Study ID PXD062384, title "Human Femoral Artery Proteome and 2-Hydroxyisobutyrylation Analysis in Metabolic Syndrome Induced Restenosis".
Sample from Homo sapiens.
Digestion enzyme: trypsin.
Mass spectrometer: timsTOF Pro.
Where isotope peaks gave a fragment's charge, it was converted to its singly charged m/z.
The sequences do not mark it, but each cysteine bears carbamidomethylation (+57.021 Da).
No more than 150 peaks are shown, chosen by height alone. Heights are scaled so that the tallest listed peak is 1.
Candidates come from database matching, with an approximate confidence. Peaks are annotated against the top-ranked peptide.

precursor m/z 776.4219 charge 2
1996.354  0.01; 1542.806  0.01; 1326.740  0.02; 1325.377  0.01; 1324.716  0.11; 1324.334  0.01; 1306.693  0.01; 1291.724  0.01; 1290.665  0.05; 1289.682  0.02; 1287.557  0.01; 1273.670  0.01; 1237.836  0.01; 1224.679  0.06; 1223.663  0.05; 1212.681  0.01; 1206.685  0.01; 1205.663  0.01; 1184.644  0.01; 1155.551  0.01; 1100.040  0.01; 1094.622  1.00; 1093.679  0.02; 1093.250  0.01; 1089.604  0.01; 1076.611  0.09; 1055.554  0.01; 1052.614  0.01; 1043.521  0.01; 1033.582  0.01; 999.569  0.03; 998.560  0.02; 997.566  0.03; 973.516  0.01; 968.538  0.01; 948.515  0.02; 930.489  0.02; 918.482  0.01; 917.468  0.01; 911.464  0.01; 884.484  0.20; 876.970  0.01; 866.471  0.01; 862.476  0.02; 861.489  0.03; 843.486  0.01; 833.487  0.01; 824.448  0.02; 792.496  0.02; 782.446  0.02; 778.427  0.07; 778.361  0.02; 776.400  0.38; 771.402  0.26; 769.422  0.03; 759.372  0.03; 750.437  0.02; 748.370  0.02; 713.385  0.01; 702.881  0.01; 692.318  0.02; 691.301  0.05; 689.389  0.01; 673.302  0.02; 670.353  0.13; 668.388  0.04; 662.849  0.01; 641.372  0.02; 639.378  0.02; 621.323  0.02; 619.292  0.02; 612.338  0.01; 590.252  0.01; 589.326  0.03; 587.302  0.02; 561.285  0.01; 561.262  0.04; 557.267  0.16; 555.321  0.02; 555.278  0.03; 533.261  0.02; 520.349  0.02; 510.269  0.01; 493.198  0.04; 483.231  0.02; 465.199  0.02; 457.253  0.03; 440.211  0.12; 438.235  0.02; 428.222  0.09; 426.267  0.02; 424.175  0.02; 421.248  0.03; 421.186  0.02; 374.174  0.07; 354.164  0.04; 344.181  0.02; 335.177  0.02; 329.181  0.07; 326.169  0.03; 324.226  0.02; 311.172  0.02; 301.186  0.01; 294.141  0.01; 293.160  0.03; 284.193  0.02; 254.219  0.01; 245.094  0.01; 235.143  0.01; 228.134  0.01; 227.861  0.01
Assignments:
ion	m/z
b2+	228.134
a3+	301.186
b3-H2O+	311.172
internal-PII	324.226
internal-ITE-H2O	326.169
b3+	329.181
internal-ITE	344.181
y4+	428.222
b4-H2O+	440.211
b5+	555.278
y5+	557.267
y11++	612.338
y12++	662.849
y6+	670.353
y7+	771.402
y8-H2O+	866.471
y8+	884.484
y9+	997.566
y10-H2O+	1076.611
y10+	1094.622
y11-H2O+	1205.663
y11+	1223.663
y12-H2O+	1306.693
y12+	1324.716
Peptide call: NITEPIITLEGHSK
Match probability: 99%
Mods: none
Formula: C68H114N18O23
Theoretical neutral mass: 1550.8304 Da
Cleavages seen: 9 of 13
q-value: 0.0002
From protein: Coronin-6 (CORO6, Q6QEF8)
Residues: 119-132
Measured neutral mass: 1550.829 Da
Order not shown by the fragments: N1-I2, G11-K14